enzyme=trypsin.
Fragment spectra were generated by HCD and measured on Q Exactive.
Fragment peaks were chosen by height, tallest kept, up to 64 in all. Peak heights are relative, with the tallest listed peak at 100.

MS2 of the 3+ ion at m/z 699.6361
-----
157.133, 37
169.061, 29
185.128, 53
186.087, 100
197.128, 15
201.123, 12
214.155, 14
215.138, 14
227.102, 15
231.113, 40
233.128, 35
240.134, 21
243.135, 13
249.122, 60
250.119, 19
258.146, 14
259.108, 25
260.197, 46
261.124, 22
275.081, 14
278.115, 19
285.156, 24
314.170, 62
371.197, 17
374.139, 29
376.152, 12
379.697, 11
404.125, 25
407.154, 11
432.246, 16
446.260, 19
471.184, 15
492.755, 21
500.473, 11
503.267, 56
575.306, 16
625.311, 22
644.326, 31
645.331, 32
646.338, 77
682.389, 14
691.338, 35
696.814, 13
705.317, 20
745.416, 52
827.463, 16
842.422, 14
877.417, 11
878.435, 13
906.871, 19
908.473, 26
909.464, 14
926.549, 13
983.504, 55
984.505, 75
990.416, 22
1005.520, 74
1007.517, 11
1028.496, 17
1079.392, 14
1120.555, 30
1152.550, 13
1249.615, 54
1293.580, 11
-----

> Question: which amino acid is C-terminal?
Lysine, i.e. K.

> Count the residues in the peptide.
The peptide has 17 residues.

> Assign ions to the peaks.
* 260.197 = y2
* 432.246 = y4
* 682.389 = y6
* 842.422 = y7
* 1152.550 = y9
* 1249.615 = y10
* 625.311 = y10^2
* 705.317 = y11^2
* 906.871 = y14^2
* 186.087 = b2
* 285.156 = b3
* 696.814 = y11-17^2
* 169.061 = b2-17
* 404.125 = int C(+57.02)NE

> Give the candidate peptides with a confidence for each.
ANVC(+57.02)NEC(+57.02)PFYC(+57.02)HIGDIK, confident
Likely co-fragmented peptide: EFDPYVAEAVEK/2 at m/z 698.83, with y4 446.260, y5 575.306, y6 646.338, y8 908.473, y9 1005.520, y10 1120.555